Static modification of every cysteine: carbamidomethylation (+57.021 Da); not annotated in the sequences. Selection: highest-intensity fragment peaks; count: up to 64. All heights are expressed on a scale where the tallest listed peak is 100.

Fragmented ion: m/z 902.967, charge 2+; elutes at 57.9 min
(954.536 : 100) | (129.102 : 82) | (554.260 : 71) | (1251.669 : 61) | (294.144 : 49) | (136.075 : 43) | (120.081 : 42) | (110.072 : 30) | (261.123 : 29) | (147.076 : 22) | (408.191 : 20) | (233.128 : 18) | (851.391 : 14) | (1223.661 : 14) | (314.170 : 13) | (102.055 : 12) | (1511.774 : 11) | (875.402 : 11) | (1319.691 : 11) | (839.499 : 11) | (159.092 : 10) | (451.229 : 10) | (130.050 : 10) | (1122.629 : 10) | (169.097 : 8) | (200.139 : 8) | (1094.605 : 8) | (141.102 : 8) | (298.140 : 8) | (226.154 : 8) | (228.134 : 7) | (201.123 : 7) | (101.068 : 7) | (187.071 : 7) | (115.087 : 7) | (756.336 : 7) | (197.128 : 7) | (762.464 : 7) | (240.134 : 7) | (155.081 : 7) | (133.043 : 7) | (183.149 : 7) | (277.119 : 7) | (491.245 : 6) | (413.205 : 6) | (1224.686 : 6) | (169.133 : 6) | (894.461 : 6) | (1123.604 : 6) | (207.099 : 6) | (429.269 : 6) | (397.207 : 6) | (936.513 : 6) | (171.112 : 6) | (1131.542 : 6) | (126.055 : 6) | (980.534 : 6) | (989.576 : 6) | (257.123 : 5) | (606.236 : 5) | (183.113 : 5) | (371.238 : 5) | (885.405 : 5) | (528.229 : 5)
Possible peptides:
  GAIGRITGLDPAEPYFQ: 90%
PTMs: none
Share of listed intensity explained: 58%
Bond coverage: 5 of 16
From protein: Pancreatic triacylglycerol lipase (Pnlip, Q6P8U6)
Residues: 184-200
Species: Mus musculus
Residues whose order the peaks leave open: G1-D10, P11-A12, P14-Y15
Identified fragments:
(954.536 : 100) (b10) | (129.102 : 82) (unassigned) | (554.260 : 71) (y4) | (1251.669 : 61) (b13) | (294.144 : 49) (y2) | (136.075 : 43) (Imm-Y) | (120.081 : 42) (Imm-F) | (110.072 : 30) (unassigned) | (261.123 : 29) (internal PY) | (147.076 : 22) (y1) | (408.191 : 20) (internal PYF) | (233.128 : 18) (internal PY-CO) | (851.391 : 14) (y7) | (1223.661 : 14) (unassigned) | (314.170 : 13) (unassigned) | (102.055 : 12) (Imm-E) | (1511.774 : 11) (b15) | (875.402 : 11) (unassigned) | (1319.691 : 11) (unassigned) | (839.499 : 11) (unassigned) | (159.092 : 10) (unassigned) | (451.229 : 10) (unassigned) | (130.050 : 10) (y1-NH3) | (1122.629 : 10) (b12) | (169.097 : 8) (internal PA) | (200.139 : 8) (unassigned) | (1094.605 : 8) (unassigned) | (141.102 : 8) (internal PA-CO) | (298.140 : 8) (internal PAE) | (226.154 : 8) (unassigned) | (228.134 : 7) (unassigned) | (201.123 : 7) (unassigned) | (101.068 : 7) (unassigned) | (187.071 : 7) (unassigned) | (115.087 : 7) (unassigned) | (756.336 : 7) (unassigned) | (197.128 : 7) (unassigned) | (762.464 : 7) (unassigned) | (240.134 : 7) (unassigned) | (155.081 : 7) (unassigned) | (133.043 : 7) (unassigned) | (183.149 : 7) (unassigned) | (277.119 : 7) (y2-NH3) | (491.245 : 6) (unassigned) | (413.205 : 6) (unassigned) | (1224.686 : 6) (unassigned) | (169.133 : 6) (unassigned) | (894.461 : 6) (unassigned) | (1123.604 : 6) (unassigned) | (207.099 : 6) (unassigned) | (429.269 : 6) (unassigned) | (397.207 : 6) (internal LDPA) | (936.513 : 6) (unassigned) | (171.112 : 6) (internal IG) | (1131.542 : 6) (unassigned) | (126.055 : 6) (unassigned) | (980.534 : 6) (unassigned) | (989.576 : 6) (unassigned) | (257.123 : 5) (unassigned) | (606.236 : 5) (unassigned) | (183.113 : 5) (unassigned) | (371.238 : 5) (internal RIT) | (885.405 : 5) (unassigned) | (528.229 : 5) (unassigned)

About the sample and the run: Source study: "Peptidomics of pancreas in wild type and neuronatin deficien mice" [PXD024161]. The sample derives from Mus musculus. Sample details: material: pancreas; extract: peptides, guanidine HCl extraction and solid phase extraction, reduced and alkylated. Protease treatment was omitted before the peptides were measured. Which instrument? Q Exactive.